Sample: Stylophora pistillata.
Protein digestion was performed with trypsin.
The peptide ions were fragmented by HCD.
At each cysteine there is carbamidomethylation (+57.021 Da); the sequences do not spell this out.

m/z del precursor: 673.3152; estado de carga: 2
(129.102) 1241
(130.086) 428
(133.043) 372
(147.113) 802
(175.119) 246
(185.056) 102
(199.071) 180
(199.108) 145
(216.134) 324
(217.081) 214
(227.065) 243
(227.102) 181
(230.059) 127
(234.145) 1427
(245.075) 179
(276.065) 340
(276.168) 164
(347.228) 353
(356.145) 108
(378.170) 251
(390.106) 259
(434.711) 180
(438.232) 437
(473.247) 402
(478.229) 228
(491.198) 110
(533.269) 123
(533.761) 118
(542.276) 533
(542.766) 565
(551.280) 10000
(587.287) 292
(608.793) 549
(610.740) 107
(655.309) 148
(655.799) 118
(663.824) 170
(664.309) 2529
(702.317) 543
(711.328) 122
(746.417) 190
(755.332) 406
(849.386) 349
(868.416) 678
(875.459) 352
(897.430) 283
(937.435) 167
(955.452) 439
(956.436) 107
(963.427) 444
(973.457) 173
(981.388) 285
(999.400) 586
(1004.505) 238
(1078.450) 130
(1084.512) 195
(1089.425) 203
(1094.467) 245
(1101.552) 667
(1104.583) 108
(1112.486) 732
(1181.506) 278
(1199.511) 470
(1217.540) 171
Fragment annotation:
y9++: 551.280
precursor-H2O++: 664.309
y2: 234.145
y1-H2O: 129.102
y1: 147.113
b9: 1112.486
y9: 1101.552
b8: 999.400
y9-NH3++: 542.766
y10++: 608.793
y9-H2O++: 542.276
b10: 1199.511
y7++: 438.232
y1-NH3: 130.086
int(PEERNE): 755.332
y3: 347.228
y7: 875.459
y2-H2O: 216.134
b8-H2O: 981.388
b10-H2O: 1181.506
b9-H2O: 1094.467
b2-H2O: 227.065
y8: 1004.505
a2: 217.081
y6: 746.417
int(PE): 227.102
b2: 245.075
int(PE-CO): 199.108
b8-H2O++: 491.198
int(PEE): 356.145
First choice: EDPEERNELSK (very strong)
Mods: none
Chemical formula: C54H88N16O24
Error: +0.1 ppm
Intensity explained: 76%
Protein match: Arylsulfatase I (Arsi, A0A2B4RWH9)
Protein's organism: Stylophora pistillata
Residues the ladder does not order: R6-E8